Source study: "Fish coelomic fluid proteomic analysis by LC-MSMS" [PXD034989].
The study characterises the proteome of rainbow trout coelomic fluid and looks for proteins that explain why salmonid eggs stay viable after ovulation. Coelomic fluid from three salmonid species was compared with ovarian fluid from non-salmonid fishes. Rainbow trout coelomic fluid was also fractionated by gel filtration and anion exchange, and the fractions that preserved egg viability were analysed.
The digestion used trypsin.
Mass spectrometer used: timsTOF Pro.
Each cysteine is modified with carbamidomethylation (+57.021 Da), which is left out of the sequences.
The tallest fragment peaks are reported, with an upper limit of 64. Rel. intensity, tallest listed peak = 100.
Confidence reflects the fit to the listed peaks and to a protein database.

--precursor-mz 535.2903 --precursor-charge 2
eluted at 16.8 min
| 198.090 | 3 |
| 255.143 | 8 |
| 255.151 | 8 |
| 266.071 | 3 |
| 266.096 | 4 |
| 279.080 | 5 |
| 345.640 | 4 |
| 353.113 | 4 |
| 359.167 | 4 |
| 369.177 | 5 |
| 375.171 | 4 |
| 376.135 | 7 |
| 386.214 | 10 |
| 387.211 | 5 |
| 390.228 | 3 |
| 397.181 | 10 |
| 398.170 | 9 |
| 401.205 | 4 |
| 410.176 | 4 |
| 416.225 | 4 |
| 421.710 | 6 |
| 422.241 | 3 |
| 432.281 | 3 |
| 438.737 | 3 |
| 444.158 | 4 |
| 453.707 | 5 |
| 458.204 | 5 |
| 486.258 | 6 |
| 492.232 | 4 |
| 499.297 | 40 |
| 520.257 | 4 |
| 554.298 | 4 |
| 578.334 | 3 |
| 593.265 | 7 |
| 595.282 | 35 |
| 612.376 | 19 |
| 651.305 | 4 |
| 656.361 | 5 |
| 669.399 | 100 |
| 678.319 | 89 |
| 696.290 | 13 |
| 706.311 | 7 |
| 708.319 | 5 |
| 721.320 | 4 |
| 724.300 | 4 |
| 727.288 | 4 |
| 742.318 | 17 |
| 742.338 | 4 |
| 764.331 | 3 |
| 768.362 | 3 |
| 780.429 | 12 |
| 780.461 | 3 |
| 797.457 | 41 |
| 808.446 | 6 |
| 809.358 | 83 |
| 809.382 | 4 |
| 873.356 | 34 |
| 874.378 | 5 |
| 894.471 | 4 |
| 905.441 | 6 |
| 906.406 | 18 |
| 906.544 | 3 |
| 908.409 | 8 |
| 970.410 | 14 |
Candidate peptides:
* ASNQGLINPR, 0.99
Precursor error: -1.5 ppm | Share of listed intensity explained: 31% | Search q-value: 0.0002 | Protein match: Inter-alpha-trypsin inhibitor heavy chain H2-like isoform X1 (LOC113048235, A0A6P6K1H3) | Location: 396-405 | Order taken from the database: A1-N3, N8-R10
Peak annotations:
| 198.090 | 3 | ?
| 255.143 | 8 | y2-17
| 255.151 | 8 | ?
| 266.071 | 3 | ?
| 266.096 | 4 | ?
| 279.080 | 5 | ?
| 345.640 | 4 | ?
| 353.113 | 4 | ?
| 359.167 | 4 | ?
| 369.177 | 5 | ?
| 375.171 | 4 | ?
| 376.135 | 7 | ?
| 386.214 | 10 | y3
| 387.211 | 5 | ?
| 390.228 | 3 | ?
| 397.181 | 10 | ?
| 398.170 | 9 | ?
| 401.205 | 4 | ?
| 410.176 | 4 | ?
| 416.225 | 4 | ?
| 421.710 | 6 | ?
| 422.241 | 3 | ?
| 432.281 | 3 | ?
| 438.737 | 3 | ?
| 444.158 | 4 | ?
| 453.707 | 5 | ?
| 458.204 | 5 | b5
| 486.258 | 6 | ?
| 492.232 | 4 | ?
| 499.297 | 40 | y4
| 520.257 | 4 | ?
| 554.298 | 4 | ?
| 578.334 | 3 | ?
| 593.265 | 7 | ?
| 595.282 | 35 | ?
| 612.376 | 19 | y5
| 651.305 | 4 | ?
| 656.361 | 5 | ?
| 669.399 | 100 | y6
| 678.319 | 89 | ?
| 696.290 | 13 | ?
| 706.311 | 7 | ?
| 708.319 | 5 | ?
| 721.320 | 4 | ?
| 724.300 | 4 | ?
| 727.288 | 4 | ?
| 742.318 | 17 | ?
| 742.338 | 4 | ?
| 764.331 | 3 | ?
| 768.362 | 3 | ?
| 780.429 | 12 | y7-17
| 780.461 | 3 | ?
| 797.457 | 41 | y7
| 808.446 | 6 | ?
| 809.358 | 83 | ?
| 809.382 | 4 | ?
| 873.356 | 34 | ?
| 874.378 | 5 | ?
| 894.471 | 4 | y8-17
| 905.441 | 6 | ?
| 906.406 | 18 | ?
| 906.544 | 3 | ?
| 908.409 | 8 | ?
| 970.410 | 14 | ?